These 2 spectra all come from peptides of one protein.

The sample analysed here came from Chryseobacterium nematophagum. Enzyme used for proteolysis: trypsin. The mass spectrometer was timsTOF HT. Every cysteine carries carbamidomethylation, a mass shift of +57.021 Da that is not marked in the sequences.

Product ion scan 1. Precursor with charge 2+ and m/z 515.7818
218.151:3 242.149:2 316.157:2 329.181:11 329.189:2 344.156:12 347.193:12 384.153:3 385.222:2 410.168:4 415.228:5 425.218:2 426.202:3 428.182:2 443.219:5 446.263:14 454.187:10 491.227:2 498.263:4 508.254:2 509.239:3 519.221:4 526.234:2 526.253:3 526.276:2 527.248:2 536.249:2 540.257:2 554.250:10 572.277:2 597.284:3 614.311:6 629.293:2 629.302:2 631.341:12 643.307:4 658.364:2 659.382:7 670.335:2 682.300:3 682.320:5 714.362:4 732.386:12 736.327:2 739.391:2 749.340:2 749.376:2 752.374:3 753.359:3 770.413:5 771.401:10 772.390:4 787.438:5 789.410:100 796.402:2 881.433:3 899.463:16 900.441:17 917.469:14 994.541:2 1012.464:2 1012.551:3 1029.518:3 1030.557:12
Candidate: LQGTNAVEAK
Certainty: 0.99
Explained peaks: 218.151 [y2]; 347.193 [y3]; 446.263 [y4]; 631.341 [y6]; 732.386 [y7]; 789.410 [y8]; 917.469 [y9]; 242.149 [b2]; 329.181 [y3-H2O]; 614.311 [y6-NH3]; 771.401 [y8-H2O]; 772.390 [y8-NH3]; 899.463 [y9-H2O]; 900.441 [y9-NH3]; 1030.557 [precursor]; 344.156 [internal-GTNA]

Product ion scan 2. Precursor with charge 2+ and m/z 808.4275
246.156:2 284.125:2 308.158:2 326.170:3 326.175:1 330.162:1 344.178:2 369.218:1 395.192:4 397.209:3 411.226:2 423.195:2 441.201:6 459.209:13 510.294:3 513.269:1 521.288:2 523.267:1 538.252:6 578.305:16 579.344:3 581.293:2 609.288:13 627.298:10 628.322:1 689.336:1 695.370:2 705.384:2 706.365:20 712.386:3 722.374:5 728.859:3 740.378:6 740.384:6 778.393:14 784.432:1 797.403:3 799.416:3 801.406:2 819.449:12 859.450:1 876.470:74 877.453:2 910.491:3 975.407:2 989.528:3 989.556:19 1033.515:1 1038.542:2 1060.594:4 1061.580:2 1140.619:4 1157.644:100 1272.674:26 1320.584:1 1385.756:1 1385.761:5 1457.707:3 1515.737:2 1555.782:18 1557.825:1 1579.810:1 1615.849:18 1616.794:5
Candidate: ETIDPALGLQGFQAR
Certainty: 0.99
Explained peaks: 246.156 [y2]; 521.288 [y4]; 578.305 [y5]; 706.365 [y6]; 819.449 [y7]; 876.470 [y8]; 989.556 [y9]; 1060.594 [y10]; 1157.644 [y11]; 1272.674 [y12]; 1385.756 [y13]; 344.178 [b3]; 459.209 [b4]; 627.298 [b6]; 740.384 [b7]; 797.403 [b8]; 910.491 [b9]; 1038.542 [b10]; 689.336 [y6-NH3]; 859.450 [y8-NH3]; 1140.619 [y11-NH3]; 628.322 [y12-NH3²⁺]; 326.170 [b3-H2O]; 441.201 [b4-H2O]; 538.252 [b5-H2O]; 609.288 [b6-H2O]; 722.374 [b7-H2O]; 712.386 [a7]; 799.416 [precursor-H2O²⁺]; 1615.849 [precursor]; 284.125 [internal-DPA]; 397.209 [internal-IDPA]

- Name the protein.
  Succinate--CoA ligase [ADP-forming] subunit beta (sucC, A0A3M7L5H1).

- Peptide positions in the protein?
  ETIDPALGLQGFQAR (156-170), LQGTNAVEAK (359-368).

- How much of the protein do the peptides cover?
  6% (25 of 396 residues).